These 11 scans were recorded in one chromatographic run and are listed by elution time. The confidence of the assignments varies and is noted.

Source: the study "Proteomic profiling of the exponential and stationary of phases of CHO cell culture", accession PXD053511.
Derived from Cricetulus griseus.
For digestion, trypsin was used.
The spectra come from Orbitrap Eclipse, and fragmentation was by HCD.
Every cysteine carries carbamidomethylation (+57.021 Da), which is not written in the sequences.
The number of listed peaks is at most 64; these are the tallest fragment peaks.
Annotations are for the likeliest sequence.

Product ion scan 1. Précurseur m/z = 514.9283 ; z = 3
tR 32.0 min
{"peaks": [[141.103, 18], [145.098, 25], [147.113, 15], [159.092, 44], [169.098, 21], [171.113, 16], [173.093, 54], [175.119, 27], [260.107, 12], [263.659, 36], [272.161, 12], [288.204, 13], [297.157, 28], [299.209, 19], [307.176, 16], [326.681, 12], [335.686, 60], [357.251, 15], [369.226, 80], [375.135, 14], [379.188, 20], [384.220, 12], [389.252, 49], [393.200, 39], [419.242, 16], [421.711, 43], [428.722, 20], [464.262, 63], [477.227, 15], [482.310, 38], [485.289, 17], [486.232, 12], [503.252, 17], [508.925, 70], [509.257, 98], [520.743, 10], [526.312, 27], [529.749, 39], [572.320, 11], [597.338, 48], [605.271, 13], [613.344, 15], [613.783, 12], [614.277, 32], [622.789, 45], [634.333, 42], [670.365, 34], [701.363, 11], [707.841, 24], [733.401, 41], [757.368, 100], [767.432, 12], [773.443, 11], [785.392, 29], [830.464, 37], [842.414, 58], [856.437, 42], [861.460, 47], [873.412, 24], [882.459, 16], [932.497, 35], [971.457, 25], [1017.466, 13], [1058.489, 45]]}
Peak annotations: none made
Proposed sequence: none found

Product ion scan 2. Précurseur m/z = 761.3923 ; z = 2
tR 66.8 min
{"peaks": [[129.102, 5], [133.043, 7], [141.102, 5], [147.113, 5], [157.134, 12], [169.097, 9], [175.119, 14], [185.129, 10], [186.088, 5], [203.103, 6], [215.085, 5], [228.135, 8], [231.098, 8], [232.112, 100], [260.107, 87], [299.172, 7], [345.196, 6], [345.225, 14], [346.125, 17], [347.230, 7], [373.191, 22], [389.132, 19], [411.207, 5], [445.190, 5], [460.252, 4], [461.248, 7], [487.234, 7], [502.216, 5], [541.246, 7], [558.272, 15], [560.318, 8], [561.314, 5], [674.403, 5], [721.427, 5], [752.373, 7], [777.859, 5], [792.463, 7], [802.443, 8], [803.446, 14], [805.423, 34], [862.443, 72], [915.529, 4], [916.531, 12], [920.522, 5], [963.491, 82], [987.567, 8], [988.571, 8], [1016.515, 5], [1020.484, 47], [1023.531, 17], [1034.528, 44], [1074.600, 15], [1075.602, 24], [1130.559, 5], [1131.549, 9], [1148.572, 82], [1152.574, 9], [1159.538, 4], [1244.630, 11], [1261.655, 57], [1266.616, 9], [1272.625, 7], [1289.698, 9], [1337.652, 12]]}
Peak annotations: none made
Proposed sequence: not identified
Seems to contain ions of: CVINATGPFTDAVR (2+), giving y1 175.12, b2 260.11, y3 345.23, b3 373.19, y4 460.25, b4 487.23, b5 558.27, y7 805.42, y8 862.44, y9 963.49, y10 1034.53, y11 1148.57, y12 1261.66

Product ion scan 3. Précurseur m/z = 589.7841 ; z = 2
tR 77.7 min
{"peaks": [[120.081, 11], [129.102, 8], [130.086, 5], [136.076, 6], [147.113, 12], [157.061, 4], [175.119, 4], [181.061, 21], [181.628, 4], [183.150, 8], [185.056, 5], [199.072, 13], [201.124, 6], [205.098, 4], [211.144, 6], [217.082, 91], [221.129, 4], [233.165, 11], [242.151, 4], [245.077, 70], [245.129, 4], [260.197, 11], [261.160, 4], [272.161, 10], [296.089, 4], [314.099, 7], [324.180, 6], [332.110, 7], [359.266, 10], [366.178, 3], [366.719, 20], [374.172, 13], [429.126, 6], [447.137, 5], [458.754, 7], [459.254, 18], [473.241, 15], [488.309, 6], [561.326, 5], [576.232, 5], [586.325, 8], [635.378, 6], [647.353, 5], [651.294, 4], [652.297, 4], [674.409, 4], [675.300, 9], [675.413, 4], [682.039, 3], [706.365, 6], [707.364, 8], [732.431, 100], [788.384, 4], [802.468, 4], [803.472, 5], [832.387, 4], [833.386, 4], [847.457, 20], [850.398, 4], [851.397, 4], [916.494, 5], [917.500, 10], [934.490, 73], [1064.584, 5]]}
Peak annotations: none made
Proposed sequence: unidentified
Seems to contain ions of: DLHPGMPTIQITALEK (3+), giving y1 147.11, b3 366.18, y5 561.33, b6 651.29, y6 674.41, y7 802.47

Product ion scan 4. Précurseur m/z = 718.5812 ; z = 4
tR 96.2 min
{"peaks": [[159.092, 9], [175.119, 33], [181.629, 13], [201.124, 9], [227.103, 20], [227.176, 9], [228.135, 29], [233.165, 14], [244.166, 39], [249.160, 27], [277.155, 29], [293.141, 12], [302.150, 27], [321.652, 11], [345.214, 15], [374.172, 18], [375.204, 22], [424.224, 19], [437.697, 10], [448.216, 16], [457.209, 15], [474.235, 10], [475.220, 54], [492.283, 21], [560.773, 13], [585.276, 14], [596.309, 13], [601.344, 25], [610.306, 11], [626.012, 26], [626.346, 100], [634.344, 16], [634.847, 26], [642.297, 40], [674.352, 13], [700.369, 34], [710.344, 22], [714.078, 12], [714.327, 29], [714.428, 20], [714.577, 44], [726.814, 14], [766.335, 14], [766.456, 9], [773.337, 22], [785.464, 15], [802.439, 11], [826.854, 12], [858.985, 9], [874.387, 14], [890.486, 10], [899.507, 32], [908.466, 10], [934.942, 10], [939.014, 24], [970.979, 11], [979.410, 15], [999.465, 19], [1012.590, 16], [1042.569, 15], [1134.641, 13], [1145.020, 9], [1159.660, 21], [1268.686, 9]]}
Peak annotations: none made
Proposed sequence: no confident match
Seems to contain ions of: YLFLNAIANQLR (2+), giving y1 175.12, b2 277.16, b3 424.22, y5 601.34, y6 714.43, y7 785.46, y8 899.51, y9 1012.59, y10 1159.66

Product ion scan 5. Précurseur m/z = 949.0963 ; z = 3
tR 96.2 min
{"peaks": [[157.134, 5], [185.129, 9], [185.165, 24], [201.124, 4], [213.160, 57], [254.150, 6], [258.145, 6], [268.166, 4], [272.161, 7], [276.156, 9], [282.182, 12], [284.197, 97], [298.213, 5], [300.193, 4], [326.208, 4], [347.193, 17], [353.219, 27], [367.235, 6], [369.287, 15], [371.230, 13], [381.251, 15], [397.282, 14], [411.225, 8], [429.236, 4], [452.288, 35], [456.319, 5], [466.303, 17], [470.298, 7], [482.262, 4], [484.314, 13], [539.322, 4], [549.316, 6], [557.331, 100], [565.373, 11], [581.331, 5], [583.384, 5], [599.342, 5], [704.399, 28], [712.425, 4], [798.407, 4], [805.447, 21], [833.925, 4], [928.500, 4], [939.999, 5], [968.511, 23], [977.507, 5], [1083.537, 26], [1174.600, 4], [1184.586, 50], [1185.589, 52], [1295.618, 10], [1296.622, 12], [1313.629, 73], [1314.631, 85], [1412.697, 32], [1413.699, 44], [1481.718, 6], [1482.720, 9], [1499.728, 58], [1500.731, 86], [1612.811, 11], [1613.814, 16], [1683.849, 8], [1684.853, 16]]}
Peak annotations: none made
Proposed sequence: no reliable match

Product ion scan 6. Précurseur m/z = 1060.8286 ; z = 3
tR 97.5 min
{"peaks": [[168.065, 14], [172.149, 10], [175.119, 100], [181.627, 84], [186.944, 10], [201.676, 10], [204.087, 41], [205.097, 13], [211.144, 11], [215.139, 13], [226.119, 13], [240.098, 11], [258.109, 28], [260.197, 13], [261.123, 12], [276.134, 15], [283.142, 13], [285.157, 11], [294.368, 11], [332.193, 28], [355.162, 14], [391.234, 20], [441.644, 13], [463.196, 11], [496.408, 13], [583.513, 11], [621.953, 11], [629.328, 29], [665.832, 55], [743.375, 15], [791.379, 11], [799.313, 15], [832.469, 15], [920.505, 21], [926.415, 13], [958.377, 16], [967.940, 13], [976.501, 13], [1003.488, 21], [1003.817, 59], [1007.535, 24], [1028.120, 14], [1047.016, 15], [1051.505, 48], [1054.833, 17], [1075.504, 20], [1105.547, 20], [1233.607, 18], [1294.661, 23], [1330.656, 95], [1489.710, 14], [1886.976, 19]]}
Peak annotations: none made
Proposed sequence: no confident match

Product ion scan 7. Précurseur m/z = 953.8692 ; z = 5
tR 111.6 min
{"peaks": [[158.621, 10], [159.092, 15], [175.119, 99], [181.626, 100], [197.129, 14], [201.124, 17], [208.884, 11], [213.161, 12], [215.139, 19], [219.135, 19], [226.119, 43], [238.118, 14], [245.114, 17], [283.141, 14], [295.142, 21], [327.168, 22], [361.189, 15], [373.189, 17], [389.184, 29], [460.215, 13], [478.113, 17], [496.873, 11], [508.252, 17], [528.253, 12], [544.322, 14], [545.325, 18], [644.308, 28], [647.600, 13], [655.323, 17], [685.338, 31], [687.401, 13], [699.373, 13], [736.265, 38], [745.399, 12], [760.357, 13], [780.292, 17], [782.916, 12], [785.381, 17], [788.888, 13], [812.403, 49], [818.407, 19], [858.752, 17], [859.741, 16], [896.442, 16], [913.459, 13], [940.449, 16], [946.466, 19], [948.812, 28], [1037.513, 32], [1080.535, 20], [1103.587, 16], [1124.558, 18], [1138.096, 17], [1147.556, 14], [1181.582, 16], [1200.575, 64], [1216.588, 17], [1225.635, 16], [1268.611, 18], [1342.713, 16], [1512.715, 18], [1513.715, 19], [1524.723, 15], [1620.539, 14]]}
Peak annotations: none made
Proposed sequence: no reliable match

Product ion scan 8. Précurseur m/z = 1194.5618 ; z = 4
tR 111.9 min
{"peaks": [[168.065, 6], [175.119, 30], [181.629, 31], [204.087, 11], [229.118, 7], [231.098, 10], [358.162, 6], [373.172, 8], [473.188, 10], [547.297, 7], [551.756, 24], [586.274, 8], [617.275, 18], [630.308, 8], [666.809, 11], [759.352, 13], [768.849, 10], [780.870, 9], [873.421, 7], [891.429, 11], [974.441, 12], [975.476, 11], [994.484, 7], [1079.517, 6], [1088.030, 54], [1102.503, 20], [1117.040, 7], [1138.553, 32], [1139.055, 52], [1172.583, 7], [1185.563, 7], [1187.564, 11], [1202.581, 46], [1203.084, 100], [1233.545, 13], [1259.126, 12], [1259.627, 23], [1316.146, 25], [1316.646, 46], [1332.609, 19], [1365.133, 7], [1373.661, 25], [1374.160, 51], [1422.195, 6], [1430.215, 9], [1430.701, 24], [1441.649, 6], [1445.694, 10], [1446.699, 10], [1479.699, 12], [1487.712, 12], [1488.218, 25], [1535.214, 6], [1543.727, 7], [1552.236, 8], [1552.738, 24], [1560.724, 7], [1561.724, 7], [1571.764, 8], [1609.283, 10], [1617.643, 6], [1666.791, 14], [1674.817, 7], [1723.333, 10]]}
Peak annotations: none made
Proposed sequence: unidentified

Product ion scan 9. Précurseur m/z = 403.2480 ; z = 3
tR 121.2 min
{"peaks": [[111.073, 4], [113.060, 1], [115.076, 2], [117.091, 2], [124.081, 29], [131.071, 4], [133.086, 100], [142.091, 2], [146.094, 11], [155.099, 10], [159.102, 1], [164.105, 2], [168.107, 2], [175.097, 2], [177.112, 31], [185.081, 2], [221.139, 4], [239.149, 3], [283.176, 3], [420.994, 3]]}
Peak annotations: none made
Proposed sequence: not identified

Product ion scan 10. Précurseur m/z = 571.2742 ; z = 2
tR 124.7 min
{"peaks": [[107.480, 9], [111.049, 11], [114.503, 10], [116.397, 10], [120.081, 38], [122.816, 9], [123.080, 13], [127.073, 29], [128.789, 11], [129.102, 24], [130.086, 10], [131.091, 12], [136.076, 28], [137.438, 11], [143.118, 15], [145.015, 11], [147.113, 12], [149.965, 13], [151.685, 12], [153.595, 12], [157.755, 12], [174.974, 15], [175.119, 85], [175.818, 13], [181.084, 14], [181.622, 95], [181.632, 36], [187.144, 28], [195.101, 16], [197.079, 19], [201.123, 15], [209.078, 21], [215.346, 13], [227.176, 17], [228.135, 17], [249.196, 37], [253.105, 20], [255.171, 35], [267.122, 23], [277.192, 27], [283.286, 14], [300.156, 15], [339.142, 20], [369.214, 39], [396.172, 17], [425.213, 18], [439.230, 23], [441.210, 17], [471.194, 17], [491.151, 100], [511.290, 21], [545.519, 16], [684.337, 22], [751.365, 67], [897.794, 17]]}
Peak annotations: none made
Proposed sequence: none found

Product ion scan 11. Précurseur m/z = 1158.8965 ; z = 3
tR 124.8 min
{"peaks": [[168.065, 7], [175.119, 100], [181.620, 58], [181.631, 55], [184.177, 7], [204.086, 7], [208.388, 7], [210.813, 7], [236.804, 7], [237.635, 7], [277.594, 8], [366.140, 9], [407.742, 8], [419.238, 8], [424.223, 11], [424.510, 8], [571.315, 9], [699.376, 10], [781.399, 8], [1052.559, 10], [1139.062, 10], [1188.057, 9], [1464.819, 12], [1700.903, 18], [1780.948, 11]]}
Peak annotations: none made
Proposed sequence: no reliable match